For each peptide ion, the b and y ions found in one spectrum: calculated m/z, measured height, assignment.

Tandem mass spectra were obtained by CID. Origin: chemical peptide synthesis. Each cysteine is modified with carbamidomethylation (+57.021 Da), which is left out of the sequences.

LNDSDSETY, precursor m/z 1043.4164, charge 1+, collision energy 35
343.1612	4	b3
412.1714	3	y3
430.1932	6	b4
499.2035	3	y4
545.2202	39	b5
614.2304	16	y5
632.2522	17	b6
701.2625	9	y6
761.2948	100	b7
816.2894	17	y7
862.3425	95	b8
930.3323	5	y8

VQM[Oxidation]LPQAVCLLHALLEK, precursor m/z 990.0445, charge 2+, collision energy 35
276.1554	1	y2
375.1697	13	b3
389.2395	10	y3
488.2537	9	b4
502.3235	6	y4
573.3607	10	y5
585.3065	1	b5
598.3470	1	y10++
633.8655	1	y11++
697.8948	2	y12++
703.8678	2	b12++
710.4196	21	y6
713.3651	3	b6
739.3864	2	b13++
746.4213	36	y13++
784.4022	10	b7
795.9283	2	b14++
802.9633	12	y14++
823.5036	12	y7
852.4704	7	b15++
876.4810	38	y15++
883.4706	16	b8
916.9917	7	b16++
936.5877	11	y8
940.5103	5	y16++
1043.5012	3	b9
1096.6183	34	y9
1156.5853	5	b10
1195.6868	17	y10
1266.7239	13	y11
1269.6694	8	b11
1394.7825	4	y12
1406.7283	6	b12
1477.7654	5	b13
1491.8352	100	y13
1590.8495	11	b14
1604.9193	9	y14
1703.9335	8	b15
1751.9547	3	y15
1832.9761	1	b16

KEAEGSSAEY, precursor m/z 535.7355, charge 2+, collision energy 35
182.0812	36	y1
258.1266	3	b5++
258.1448	3	b2
311.1237	10	y2
329.1819	5	b3
345.1587	5	b7++
382.1609	11	y3
445.1985	53	b9++
458.2245	35	b4
469.1929	11	y4
515.2460	9	b5
556.2249	5	y5
602.2780	13	b6
613.2464	14	y6
689.3101	11	b7
742.2890	13	y7
760.3472	37	b8
813.3261	3	y8
889.3898	100	b9
942.3687	1	y9

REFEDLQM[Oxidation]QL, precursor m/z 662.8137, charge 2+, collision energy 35
260.1605	9	y2
286.1510	3	b2
339.1481	1	b5++
395.6901	1	b6++
407.1959	34	y3
433.2194	7	b3
533.2371	48	b8++
535.2545	21	y4
562.2620	21	b4
597.2664	100	b9++
648.3385	8	y5
677.2889	16	b5
763.3655	11	y6
790.3730	48	b6
892.4081	4	y7
918.4316	79	b7
1039.4764	4	y8
1065.4669	39	b8
1193.5255	1	b9

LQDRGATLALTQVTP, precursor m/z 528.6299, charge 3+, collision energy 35
217.1183	4	y2
242.1499	5	b2
257.1426	1	b4++
316.1867	1	y3
321.1719	2	b6++
357.1768	2	b3
428.2378	5	b8++
444.2453	3	y4
463.7563	11	b9++
513.2780	7	b4
520.2984	17	b10++
545.2930	1	y5
570.2994	3	b5
570.8222	3	b11++
614.3564	2	y12++
634.8515	3	b12++
641.3365	2	b6
658.3770	3	y6
684.3857	17	b13++
729.4141	3	y7
734.9095	100	b14++
735.8992	18	y14++
742.3842	4	b7
842.4982	1	y8
855.4683	3	b8
926.5054	2	b9
943.5459	1	y9
1268.6957	1	b12

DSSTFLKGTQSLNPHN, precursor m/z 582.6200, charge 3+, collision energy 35
184.0899	1	y3++
203.0663	7	b2
241.1113	1	y4++
270.1197	15	y2
290.0983	2	b3
297.6534	2	y5++
341.1694	3	y6++
367.1725	27	y3
390.2003	1	b7++
391.1460	5	b4
405.1987	7	y7++
418.7111	1	b8++
455.7225	3	y8++
469.2349	10	b9++
481.2154	37	y4
484.2332	10	y9++
533.2642	23	b10++
538.2144	18	b5
548.2807	20	y10++
594.2994	13	y5
604.8228	35	y11++
633.3223	37	b12++
651.2985	8	b6
678.3569	43	y12++
681.3315	46	y6
690.3437	38	b13++
728.8808	59	y13++
738.8701	4	b14++
772.3968	100	y14++
779.3934	8	b7
807.3995	22	b15++
809.3900	6	y7
815.9128	2	y15++
836.4149	1	b8
910.4377	1	y8
937.4625	7	b9
967.4592	1	y9
1065.5211	2	b10
1095.5542	1	y10
1152.5531	1	b11

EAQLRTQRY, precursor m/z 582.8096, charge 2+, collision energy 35
182.0812	1	y1
201.0870	1	b2
284.1479	1	y4++
329.1456	5	b3
338.1823	5	y2
362.1985	3	y5++
414.2221	1	b7++
418.7405	4	y6++
442.2296	1	b4
466.2408	8	y3
482.7698	3	y7++
492.2727	78	b8++
518.2883	100	y8++
567.2885	26	y4
598.3307	8	b5
699.3784	3	b6
723.3896	1	y5
827.4370	8	b7
836.4737	1	y6
964.5323	1	y7

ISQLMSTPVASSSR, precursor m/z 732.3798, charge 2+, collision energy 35
262.1510	3	y2
329.1819	10	b3
349.1830	7	y3
352.1903	1	y7++
402.7141	1	y8++
436.2150	14	y4
442.2660	20	b4
446.2302	1	y9++
507.2521	11	y5
568.2924	4	y11++
573.3065	35	b5
606.3206	3	y6
632.3217	15	y12++
660.3385	14	b6
675.8377	9	y13++
703.3734	100	y7
761.3862	14	b7
804.4210	35	y8
858.4390	1	b8
891.4531	82	y9
957.5074	5	b9
1022.4935	44	y10
1028.5444	5	b10
1115.5765	9	b11
1135.5776	15	y11
1202.6085	5	b12
1263.6361	1	y12
1289.6406	3	b13